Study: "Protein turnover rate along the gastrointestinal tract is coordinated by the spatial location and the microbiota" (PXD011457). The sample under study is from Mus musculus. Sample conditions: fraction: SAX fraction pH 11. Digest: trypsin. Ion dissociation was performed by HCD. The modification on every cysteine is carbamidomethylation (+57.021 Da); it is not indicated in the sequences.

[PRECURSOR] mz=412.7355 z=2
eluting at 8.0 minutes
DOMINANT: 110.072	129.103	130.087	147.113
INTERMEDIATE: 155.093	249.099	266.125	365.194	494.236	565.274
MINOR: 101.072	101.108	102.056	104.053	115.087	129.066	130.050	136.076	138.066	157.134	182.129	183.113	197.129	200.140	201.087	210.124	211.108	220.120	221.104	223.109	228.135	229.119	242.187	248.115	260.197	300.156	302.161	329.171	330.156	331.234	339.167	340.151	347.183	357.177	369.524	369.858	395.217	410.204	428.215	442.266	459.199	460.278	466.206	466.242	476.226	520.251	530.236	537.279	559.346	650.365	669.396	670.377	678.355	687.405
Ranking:
#1 HQVEALK 99%
Elemental formula: C36H61N11O11
Theoretical neutral mass: 823.4552 Da
Matched intensity: 82%
Protein: Transmembrane and coiled-coil domain-containing protein 3 (Tmco3, Q8BH01)
Taxon: Mus musculus
Precursor neutral mass: 823.456 Da
Stretches of unproven order: none
Peak identities:
mz,ion
101.072,imm. Q
101.108,imm. K
102.056,imm. E
110.072,imm. H
129.103,y1-18
130.087,y1-17
147.113,y1
200.140,int QV-28
201.087,int EA
211.108,int VE-18
228.135,int QV
229.119,int VE
242.187,y2-18
248.115,b2-18
249.099,b2-17
260.197,y2
266.125,b2
300.156,int VEA
331.234,y3
339.167,int QVE-18
347.183,b3-18
357.177,int QVE
365.194,b3
428.215,int QVEA
442.266,y4-18
460.278,y4
466.242,a4
476.226,b4-18
494.236,b4
537.279,a5
559.346,y5
565.274,b5
650.365,a6
669.396,y6-18
670.377,y6-17
678.355,b6
687.405,y6